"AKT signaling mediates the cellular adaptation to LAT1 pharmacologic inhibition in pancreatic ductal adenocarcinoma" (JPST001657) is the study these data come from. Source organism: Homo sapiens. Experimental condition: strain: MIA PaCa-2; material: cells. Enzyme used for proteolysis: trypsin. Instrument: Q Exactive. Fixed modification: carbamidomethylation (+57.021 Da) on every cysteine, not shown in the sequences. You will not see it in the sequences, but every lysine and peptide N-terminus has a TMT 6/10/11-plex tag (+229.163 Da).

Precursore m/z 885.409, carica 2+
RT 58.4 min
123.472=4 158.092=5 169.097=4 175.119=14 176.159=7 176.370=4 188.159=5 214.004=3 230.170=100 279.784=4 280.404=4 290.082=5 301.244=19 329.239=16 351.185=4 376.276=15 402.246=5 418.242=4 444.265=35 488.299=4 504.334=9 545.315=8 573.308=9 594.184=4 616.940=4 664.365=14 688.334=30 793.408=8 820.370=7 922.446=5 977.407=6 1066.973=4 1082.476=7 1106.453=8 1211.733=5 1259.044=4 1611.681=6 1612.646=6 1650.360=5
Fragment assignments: 376.276 [y1] | 504.334 [y2] | 664.365 [y3] | 793.408 [y4] | 922.446 [y5] | 1082.476 [y6] | 329.239 [b1] | 444.265 [b2] | 573.308 [b3] | 688.334 [b4] | 977.407 [b6] | 1106.453 [b7] | 301.244 [a1] | 545.315 [a3] | 290.082 [int. CE] | 230.170 [tag ion]
Shortlist:
1. VDEDCEECQK (0.99)
Modifications: only the fixed ones
Formula: C65[13C]8H118N16[15N]2O28S2
Calculated mass: 1768.8013 Da
Backbone bonds with an ion: 9 of 9
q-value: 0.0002
From protein: Up-regulator of cell proliferation (URGCP, Q8TCY9)
Location: 462-471
Observed mass: 1768.803 Da